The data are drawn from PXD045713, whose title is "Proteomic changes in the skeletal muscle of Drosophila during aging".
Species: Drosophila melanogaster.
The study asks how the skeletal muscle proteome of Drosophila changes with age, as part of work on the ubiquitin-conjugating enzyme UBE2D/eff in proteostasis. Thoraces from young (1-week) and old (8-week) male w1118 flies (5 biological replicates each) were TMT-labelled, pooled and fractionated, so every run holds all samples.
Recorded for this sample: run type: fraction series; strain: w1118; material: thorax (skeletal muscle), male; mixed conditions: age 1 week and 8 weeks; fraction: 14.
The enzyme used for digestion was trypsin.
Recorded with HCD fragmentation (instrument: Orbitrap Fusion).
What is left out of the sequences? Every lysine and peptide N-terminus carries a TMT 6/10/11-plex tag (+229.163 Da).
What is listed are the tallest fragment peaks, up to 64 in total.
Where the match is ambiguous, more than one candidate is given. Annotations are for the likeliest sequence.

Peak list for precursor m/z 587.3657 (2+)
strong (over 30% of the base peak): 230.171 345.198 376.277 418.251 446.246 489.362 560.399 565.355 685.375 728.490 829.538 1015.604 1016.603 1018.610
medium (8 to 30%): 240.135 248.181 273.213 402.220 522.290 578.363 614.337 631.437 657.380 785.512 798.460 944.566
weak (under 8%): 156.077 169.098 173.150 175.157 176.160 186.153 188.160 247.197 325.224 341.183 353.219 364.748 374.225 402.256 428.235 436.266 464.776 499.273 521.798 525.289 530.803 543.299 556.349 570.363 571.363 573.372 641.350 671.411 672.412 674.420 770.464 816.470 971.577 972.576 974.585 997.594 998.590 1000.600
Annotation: 376.277 (y(1) +K), 489.362 (y(2) +L), 560.399 (y(3) +A), 631.437 (y(4) +A), 728.490 (y(5) +P), 364.748 (y(5)^2+), 829.538 (y(6) +T), 345.198 (b(1) +D), 446.246 (b(2) +T), 543.299 (b(3) +P), 614.337 (b(4) +A), 685.375 (b(5) +A), 798.460 (b(6) +L), 428.235 (b(2)-H2O), 525.289 (b(3)-H2O), 418.251 (a(2)), 657.380 (a(5)), 770.464 (a(6)), 578.363 (precursor-H2O^2+), 169.098 (int PA), 240.135 (int PAA), 341.183 (int TPAA), 353.219 (int PAAL), 230.171 (tag ion)
Top candidate: DTPAALK - 99%
Modifications: only the fixed ones
Chemical formula: C47[13C]8H94N10[15N]2O15
Monoisotopic mass: 1172.7171 Da
Error: -0.2 ppm
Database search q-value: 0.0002
Precursor neutral mass: 1172.717 Da
Order not fixed by the main ion series: none